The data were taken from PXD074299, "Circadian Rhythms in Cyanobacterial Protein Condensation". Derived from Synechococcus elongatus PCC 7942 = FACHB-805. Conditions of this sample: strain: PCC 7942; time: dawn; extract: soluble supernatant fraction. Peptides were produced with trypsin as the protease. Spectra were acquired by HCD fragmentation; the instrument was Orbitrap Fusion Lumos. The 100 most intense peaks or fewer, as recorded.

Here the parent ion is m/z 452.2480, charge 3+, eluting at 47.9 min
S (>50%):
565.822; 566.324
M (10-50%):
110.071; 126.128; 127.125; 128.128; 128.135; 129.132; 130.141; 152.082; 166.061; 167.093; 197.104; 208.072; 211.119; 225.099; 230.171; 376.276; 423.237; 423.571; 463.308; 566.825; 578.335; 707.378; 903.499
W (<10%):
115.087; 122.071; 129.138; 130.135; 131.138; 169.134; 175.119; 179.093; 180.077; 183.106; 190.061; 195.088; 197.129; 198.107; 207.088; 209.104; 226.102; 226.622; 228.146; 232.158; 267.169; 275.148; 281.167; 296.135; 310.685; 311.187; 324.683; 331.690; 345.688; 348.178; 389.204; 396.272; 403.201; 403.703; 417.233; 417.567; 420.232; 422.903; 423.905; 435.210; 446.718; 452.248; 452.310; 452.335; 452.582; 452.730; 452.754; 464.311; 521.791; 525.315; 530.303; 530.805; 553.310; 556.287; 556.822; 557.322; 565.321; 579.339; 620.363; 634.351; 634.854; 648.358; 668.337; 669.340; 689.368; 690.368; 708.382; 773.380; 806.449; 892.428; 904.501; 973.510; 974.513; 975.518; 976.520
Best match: SHARPVEDSK(+229.16) (prob. 0.99)
Mods: a TMT 6/10/11-plex tag on K10
Formula: C54[13C]4H96N17[15N]O19
Precursor error: +1.3 ppm
Share of listed intensity explained: 76%
Order not fixed by the main ion series: none
Peak annotations:
ion	m/z
y1	376.28
y2	463.31
y2^2	232.16
y3	578.34
y4	707.38
y5	806.45
y6	903.50
y7^2	530.30
y8^2	565.82
y9^2	634.35
y9^3	423.24
b2	225.10
b3	296.14
b4^2	226.62
b5^2	275.15
b6	648.36
b6^2	324.68
b7^2	389.20
b8	892.43
b8^2	446.72
y4-H2O	689.37
y7-NH3^2	521.79
y8-H2O^2	556.82
b2-H2O	207.09
b4-NH3	435.21
a2	197.10
a6	620.36
parent^3	452.25
internal PV-CO	169.13
internal PV	197.13
internal HA	209.10
internal AR	228.15
Imm-H	110.07
whole tag	230.17
reporter	126.13
reporter	127.13
reporter	128.13
reporter	128.14
reporter	129.13
reporter	129.14
reporter	130.14
reporter	130.14
reporter	131.14
a2 isotope	198.11
b2 isotope	226.10
y9^3 isotope	423.57
y9^3 2nd isotope	423.91
parent^3 isotope	452.58
y2 isotope	464.31
y7^2 isotope	530.81
y8-H2O^2 isotope	557.32
y8^2 isotope	566.32
y8^2 2nd isotope	566.83
y3 isotope	579.34
y9^2 isotope	634.85
y4-H2O isotope	690.37
y4 isotope	708.38
y6 isotope	904.50